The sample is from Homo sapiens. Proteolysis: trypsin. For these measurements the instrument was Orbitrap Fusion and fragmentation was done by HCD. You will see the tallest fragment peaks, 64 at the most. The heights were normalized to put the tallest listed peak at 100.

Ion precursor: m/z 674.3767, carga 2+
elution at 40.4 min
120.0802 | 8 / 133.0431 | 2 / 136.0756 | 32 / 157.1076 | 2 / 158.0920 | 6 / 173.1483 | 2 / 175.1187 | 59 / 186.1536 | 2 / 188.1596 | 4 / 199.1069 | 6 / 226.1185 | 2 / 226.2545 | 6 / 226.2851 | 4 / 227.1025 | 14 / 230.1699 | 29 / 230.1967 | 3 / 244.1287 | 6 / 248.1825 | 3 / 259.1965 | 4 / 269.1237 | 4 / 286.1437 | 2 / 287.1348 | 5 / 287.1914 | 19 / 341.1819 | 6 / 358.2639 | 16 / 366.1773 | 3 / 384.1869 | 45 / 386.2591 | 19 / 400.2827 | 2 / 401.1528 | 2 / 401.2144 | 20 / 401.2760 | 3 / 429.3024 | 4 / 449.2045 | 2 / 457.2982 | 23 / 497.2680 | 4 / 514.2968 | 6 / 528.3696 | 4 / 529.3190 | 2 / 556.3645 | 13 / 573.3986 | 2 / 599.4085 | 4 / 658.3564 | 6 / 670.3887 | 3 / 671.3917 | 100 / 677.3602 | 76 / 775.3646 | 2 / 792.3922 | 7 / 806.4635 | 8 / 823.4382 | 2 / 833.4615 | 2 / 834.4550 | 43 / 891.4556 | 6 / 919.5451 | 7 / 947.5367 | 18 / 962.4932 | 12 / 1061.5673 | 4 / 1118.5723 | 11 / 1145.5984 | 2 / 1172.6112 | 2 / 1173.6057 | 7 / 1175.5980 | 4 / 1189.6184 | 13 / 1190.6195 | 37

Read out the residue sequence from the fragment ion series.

For the precursor at m/z 674.3767 in charge state 2+, the neutral mass is 1346.739 Da.

The y series is read from the C-terminus and starts from water plus a proton (19.018):
y1 175.1187: +156.1009 = R
y3 401.2144: +226.0957 = a gap that may be E + P (this step gives no order)
y4 514.2968: +113.0824 = L/I
y5 677.3602: +163.0634 = Y
y6 792.3922: +115.0320 = D
y7 891.4556: +99.0634 = V
y8 962.4932: +71.0376 = A
y9 1061.5673: +99.0741 = V
How far from the last y ion to MH+? 286.18 = G with the terminal +229.16

b ladder from the N-terminus, baseline proton = 1.007:
b1 287.1914: +286.1841 = G with the terminal +229.16
b2 386.2591: +99.0677 = V
b3 457.2982: +71.0391 = A
b4 556.3645: +99.0663 = V
b5 671.3917: +115.0272 = D
b6 834.4550: +163.0633 = Y
b7 947.5367: +113.0817 = L/I
(MH+ - H2O) less the final b ion: 382.20 = residues not identified by this step

Partial sequence: (+229.16)-GVAVDYL(226.0957 Da)R. I and L are not distinguished.

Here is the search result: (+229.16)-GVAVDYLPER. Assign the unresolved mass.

226.0957 Da is PE, whose residues add up to 226.095.
The whole peptide comes to 1346.740 Da, against 1346.739 measured.

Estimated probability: 0.99
Peak labels:
- 136.0756: imm. Y
- 157.1076: y1-H2O
- 158.0920: y1-NH3
- 175.1187: y1
- 199.1069: internal-PE-CO
- 227.1025: internal-PE
- 230.1699: cleaved tag
- 259.1965: a1
- 287.1348: y2-NH3
- 287.1914: b1
- 358.2639: a2
- 384.1869: y3-NH3
- 386.2591: b2
- 401.2144: y3
- 429.3024: a3
- 449.2045: internal-AVDY
- 457.2982: b3
- 497.2680: y4-NH3
- 514.2968: y4
- 528.3696: a4
- 556.3645: b4
- 671.3917: b5
- 677.3602: y5
- 775.3646: y6-NH3
- 792.3922: y6
- 806.4635: a6
- 834.4550: b6
- 891.4556: y7
- 919.5451: a7
- 947.5367: b7
- 962.4932: y8
- 1061.5673: y9